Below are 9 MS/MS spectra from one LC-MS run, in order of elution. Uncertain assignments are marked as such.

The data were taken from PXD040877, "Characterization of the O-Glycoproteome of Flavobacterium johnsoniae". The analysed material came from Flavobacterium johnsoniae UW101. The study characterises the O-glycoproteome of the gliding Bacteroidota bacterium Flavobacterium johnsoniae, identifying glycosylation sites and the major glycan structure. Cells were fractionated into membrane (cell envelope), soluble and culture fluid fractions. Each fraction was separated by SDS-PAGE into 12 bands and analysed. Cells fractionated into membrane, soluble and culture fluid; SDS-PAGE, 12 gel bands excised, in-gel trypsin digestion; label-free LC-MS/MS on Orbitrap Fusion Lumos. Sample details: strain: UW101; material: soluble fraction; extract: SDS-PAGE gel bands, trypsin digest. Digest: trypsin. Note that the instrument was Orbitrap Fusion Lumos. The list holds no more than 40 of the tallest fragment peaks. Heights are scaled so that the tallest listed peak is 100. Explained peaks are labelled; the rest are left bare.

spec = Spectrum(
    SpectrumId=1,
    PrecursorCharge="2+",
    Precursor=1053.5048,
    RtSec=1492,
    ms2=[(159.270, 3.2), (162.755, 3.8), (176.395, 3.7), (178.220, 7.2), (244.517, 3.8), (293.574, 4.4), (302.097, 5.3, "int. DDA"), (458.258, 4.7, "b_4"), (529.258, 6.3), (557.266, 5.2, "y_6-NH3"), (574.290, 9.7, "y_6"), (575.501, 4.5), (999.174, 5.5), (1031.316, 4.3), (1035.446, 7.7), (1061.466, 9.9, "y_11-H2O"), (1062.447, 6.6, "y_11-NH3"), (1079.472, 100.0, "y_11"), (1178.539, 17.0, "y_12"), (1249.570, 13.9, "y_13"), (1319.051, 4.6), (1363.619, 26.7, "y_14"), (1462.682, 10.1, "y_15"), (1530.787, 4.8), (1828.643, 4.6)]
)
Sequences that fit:
1. ITKDDAVNAVP(ox)SM(ox)GTPTGGSR	very low

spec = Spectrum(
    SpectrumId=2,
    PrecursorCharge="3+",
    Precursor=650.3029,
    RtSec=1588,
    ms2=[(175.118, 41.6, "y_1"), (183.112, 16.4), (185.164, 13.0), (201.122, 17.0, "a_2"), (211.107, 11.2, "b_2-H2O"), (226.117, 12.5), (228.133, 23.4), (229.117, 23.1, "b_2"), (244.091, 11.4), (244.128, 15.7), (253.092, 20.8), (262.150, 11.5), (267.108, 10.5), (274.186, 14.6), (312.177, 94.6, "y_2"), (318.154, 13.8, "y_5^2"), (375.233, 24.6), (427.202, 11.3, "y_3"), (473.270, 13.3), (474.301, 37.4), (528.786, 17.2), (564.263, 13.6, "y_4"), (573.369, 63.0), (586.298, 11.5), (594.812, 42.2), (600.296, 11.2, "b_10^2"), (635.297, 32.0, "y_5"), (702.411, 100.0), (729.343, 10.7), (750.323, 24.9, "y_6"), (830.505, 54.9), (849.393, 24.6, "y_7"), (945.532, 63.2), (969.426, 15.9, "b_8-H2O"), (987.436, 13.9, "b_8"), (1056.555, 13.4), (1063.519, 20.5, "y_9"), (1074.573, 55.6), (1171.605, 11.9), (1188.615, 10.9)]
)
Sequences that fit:
1. IDLYDHETIVDAHDHR	high

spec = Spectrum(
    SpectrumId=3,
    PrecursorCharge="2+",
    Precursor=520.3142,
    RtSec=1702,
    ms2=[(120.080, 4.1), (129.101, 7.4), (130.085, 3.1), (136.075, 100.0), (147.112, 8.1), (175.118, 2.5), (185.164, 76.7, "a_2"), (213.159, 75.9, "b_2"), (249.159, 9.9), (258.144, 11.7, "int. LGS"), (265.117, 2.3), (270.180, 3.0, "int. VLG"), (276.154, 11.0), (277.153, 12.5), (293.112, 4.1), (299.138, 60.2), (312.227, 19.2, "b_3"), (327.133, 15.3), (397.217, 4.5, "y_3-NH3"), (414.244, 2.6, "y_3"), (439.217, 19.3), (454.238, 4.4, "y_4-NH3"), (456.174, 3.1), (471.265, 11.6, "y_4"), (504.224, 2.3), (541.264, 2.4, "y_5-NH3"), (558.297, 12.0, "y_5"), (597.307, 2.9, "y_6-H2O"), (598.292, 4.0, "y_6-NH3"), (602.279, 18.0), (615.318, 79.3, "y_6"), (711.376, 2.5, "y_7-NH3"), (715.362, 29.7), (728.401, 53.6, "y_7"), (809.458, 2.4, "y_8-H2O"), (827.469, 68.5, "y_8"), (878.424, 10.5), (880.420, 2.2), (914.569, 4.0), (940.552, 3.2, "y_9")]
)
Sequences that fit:
1. VIVLGSGPNR(me2)	low

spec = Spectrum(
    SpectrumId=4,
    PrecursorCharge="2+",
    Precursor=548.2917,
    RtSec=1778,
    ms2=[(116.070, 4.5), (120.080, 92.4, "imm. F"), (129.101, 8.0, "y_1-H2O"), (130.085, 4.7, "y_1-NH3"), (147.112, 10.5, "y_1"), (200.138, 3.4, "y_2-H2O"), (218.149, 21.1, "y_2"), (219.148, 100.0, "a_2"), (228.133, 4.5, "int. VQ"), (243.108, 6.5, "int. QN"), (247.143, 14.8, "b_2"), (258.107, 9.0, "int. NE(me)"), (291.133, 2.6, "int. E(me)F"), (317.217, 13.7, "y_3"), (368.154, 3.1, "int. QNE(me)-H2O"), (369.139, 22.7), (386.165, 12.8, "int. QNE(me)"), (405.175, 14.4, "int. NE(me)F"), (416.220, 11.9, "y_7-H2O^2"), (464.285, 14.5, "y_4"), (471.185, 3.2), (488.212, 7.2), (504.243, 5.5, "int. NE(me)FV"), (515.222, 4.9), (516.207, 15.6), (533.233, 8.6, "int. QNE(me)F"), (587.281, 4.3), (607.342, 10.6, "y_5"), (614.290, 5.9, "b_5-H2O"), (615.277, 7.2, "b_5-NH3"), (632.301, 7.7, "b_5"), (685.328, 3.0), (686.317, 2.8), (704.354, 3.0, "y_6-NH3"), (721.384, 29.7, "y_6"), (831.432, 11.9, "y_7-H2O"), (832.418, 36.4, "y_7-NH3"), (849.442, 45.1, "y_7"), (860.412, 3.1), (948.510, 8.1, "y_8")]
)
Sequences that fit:
1. FVQNE(me)FVAK	fairly high

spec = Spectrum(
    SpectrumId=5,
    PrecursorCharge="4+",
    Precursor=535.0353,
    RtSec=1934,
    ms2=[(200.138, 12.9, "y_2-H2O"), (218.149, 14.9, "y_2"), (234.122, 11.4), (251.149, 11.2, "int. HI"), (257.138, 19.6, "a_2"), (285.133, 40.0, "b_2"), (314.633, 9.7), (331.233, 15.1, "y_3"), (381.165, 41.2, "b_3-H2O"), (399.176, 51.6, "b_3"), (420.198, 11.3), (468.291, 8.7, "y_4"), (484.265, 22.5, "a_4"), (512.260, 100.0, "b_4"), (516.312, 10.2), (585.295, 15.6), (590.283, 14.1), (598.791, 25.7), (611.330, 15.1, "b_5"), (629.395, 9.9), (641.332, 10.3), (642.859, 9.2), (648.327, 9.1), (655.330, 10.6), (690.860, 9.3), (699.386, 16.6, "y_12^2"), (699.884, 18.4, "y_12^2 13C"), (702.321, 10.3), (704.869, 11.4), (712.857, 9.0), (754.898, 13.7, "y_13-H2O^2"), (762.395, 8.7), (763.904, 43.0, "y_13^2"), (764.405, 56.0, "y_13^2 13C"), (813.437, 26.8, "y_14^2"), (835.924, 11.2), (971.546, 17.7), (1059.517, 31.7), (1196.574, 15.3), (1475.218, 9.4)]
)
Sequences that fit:
1. HFNIVENQLRDGVFHIAK	fairly high

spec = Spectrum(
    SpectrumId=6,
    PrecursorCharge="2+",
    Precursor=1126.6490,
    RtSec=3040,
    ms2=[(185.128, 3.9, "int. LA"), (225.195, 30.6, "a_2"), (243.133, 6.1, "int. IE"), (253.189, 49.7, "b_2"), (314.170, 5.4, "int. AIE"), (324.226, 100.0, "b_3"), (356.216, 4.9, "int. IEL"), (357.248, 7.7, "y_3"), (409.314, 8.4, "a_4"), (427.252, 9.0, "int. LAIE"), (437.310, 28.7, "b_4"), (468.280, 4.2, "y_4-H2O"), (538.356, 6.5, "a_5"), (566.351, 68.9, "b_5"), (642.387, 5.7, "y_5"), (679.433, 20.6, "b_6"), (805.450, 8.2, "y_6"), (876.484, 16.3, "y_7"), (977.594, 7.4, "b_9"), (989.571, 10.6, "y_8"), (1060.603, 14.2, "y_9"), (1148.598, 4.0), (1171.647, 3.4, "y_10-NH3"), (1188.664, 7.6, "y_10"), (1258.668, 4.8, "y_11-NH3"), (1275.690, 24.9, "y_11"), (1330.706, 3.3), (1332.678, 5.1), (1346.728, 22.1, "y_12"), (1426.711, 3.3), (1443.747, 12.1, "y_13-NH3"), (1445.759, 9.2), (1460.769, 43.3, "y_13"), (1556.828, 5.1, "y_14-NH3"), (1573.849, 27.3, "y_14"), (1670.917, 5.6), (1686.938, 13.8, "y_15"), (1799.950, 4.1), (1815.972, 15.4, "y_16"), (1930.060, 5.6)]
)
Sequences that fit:
1. (+26)-ILAIELLNASQAIAYREPLK	fairly high

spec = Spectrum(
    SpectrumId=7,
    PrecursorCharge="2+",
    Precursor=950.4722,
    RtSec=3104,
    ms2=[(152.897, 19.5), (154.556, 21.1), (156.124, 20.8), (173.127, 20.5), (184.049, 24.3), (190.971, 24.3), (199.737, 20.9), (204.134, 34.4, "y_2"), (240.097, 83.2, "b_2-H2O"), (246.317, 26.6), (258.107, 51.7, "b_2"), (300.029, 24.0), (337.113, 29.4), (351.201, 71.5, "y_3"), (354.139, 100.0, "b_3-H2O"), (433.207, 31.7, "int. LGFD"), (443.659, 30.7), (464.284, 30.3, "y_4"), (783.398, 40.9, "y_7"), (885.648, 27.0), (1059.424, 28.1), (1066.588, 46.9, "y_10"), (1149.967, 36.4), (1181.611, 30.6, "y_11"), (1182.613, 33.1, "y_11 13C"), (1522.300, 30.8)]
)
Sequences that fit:
1. EQNFSLN(deam)GLLGFDLFGK	fairly high

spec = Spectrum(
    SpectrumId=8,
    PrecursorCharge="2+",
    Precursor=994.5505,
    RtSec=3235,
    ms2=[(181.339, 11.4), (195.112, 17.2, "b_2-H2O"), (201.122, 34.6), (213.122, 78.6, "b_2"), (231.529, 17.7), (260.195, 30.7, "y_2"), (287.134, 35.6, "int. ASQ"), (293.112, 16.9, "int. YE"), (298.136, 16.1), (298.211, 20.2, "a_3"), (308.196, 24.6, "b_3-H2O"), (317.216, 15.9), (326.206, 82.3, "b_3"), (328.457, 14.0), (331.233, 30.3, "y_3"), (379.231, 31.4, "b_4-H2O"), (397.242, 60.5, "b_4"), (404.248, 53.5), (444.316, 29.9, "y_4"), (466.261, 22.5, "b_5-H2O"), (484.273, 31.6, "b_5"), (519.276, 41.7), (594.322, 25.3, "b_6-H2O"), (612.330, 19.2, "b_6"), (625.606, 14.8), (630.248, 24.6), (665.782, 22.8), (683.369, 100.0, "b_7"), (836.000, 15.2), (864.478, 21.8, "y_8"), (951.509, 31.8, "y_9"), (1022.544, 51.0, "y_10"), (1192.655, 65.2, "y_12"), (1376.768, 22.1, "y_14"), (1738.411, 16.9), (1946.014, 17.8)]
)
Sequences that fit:
1. (ac)-IGIASQALGIASGAYELALK	fairly high

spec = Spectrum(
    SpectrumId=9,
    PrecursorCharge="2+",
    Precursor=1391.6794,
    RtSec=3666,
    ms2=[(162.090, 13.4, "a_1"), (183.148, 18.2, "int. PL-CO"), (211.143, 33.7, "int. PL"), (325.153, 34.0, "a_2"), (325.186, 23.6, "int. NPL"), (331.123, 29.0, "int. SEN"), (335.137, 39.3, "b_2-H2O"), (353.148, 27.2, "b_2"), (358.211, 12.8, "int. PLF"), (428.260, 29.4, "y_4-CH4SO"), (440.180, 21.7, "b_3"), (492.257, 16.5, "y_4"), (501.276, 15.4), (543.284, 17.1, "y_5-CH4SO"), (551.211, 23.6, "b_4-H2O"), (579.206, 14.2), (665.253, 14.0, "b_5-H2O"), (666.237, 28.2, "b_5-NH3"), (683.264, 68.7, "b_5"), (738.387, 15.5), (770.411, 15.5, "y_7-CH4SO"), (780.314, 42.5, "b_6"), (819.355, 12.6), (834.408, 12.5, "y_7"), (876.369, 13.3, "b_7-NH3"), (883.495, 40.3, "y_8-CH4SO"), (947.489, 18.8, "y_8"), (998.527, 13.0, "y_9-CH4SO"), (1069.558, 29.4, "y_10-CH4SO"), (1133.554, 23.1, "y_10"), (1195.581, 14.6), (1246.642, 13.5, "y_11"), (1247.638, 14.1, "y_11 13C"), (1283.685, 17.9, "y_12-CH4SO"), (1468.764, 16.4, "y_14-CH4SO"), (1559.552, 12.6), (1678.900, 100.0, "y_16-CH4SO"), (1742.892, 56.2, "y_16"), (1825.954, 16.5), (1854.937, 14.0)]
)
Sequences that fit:
1. (ac)-FYSENPLFPIANTIADINIDM(ox)IGR	low